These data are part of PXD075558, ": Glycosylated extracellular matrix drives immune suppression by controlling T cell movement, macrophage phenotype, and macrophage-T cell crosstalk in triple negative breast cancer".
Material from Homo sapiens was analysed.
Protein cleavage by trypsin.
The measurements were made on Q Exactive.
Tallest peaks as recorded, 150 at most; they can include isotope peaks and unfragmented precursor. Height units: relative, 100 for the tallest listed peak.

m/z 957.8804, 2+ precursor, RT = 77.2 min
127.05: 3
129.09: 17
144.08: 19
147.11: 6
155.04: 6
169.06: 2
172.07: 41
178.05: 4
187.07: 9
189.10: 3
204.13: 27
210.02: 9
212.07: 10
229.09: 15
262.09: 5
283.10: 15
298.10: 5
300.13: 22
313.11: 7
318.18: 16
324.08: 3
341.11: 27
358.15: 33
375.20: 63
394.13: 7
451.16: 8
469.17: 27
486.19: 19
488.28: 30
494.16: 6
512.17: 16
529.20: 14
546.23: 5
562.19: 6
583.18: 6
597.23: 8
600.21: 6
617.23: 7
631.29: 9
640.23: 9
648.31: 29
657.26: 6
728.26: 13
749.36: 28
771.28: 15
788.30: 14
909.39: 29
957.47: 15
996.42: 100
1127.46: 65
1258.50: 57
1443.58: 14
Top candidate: (carb)-QGENGQMMSC(cam)TC(cam)LGNGK (60%)
Precursor neutral mass: 1913.746 Da
Peak identities: a1+ at 144.08; y1+ at 147.11; int GE-H2O at 169.06; b1+ at 172.07; int GE at 187.07; y2+ at 204.13; b2-NH3+ at 212.07; b2+ at 229.09; int C(cam)T at 262.09; int NGQ at 300.13; y3+ at 318.18; b3-NH3+ at 341.11; y4+ at 375.20; y5+ at 488.28; b5-NH3+ at 512.17; b5+ at 529.20; y6-NH3+ at 631.29; b6-NH3+ at 640.23; y6+ at 648.31; b6+ at 657.26; y7+ at 749.36; b7-NH3+ at 771.28; b7+ at 788.30; y8+ at 909.39; y9+ at 996.42; y10+ at 1127.46; y11+ at 1258.50; y13+ at 1443.58